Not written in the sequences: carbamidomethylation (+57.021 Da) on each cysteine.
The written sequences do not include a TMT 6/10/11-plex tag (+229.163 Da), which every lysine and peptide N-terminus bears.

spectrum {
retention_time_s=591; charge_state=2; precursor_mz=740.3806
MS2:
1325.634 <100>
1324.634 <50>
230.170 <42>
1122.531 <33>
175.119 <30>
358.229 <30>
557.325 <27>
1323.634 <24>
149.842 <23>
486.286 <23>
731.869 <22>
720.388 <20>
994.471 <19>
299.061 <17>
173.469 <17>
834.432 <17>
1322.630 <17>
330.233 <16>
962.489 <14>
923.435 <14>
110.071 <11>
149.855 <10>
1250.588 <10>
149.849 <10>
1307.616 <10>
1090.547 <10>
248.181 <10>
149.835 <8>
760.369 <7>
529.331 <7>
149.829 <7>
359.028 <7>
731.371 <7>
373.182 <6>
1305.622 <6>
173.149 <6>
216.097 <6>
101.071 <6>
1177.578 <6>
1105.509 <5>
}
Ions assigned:
175.119: y1
760.369: y6
923.435: y7
994.471: y8
1122.531: y9
358.229: b1
486.286: b2
557.325: b3
720.388: b4
834.432: b5
962.489: b6
1090.547: b7
1177.578: b8
373.182: y3-NH3
1105.509: y9-NH3
330.233: a1
529.331: a3
731.371: parent-H2O 2+
731.869: parent-NH3 2+
216.097: QS internal
101.071: imm Q
230.170: whole tag
Top hit: QQAYNQQSQR [0.99]
Mods: only the fixed ones | Chemical formula: C58[13C]4H99N20[15N]O21 | Calculated monoisotopic mass: 1478.7429 Da | Intensity explained: 52% | Bond coverage: 9 of 9 | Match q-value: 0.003 | Taxon: Chaetomium thermophilum | Neutral mass: 1478.747 Da

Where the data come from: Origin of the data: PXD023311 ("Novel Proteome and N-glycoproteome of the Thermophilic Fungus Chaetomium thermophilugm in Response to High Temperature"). Source organism: Thermochaetoides thermophila. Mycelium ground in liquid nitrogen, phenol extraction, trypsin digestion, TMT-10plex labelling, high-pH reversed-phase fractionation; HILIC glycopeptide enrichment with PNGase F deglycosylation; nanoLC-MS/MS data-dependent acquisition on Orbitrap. The sample: strain: CGMCC 3.17990; material: mycelium; medium: CCM medium; time: 3 days growth; temperature: 30, 50 and 55 °C mixed in one TMT set; fraction: 3. Cleavage enzyme: trypsin. MS instrument: Q Exactive Plus | fragmentation: HCD.